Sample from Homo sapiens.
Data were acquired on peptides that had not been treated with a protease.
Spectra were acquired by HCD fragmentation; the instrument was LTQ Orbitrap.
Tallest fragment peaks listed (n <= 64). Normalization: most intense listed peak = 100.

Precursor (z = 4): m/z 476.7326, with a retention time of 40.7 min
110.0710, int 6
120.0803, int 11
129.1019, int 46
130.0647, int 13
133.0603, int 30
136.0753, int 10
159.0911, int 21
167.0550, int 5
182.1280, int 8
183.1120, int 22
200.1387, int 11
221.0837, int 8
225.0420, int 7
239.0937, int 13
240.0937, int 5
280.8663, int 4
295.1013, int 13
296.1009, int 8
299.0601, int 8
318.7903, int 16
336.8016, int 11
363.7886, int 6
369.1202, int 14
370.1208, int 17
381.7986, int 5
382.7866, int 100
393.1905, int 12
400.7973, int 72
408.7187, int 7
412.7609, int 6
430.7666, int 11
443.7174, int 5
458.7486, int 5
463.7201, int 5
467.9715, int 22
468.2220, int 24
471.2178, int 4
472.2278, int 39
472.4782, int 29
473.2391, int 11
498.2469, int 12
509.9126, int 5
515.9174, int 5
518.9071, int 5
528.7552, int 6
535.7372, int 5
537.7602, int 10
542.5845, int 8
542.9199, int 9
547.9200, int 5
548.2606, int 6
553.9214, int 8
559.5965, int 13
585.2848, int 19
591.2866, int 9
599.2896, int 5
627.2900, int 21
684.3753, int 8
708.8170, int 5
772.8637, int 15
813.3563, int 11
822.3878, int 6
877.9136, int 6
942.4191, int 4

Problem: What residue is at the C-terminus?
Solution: Asparagine, written N.

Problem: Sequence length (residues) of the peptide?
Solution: Peptide length = 15 residues.

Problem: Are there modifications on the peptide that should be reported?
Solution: No reportable modification.

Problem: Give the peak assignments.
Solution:
ion	m/z
y1 +N	133.0603
y7^2	408.7187
y8^2 +E	473.2391
y9^2 +E	537.7602
y12^3 +REW	515.9174
y13^3 +M	559.5965
b13^2	822.3878
b14^3 +K	591.2866
y9-18^2	528.7552
b4-17	498.2469
b5-17	627.2900
b7-17	942.4191
b7-18^2	471.2178
b8-18^2	535.7372
b14-17^2	877.9136
a2	200.1387
p-18^4	472.2278
p-17^4	472.4782
imm. W	159.0911

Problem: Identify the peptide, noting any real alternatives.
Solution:
* QVMREWEEAERQAKN, almost certain

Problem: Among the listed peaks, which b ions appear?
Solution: b13 and b14.

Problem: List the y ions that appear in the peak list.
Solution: y1, y7, y8, y9, y12 and y13.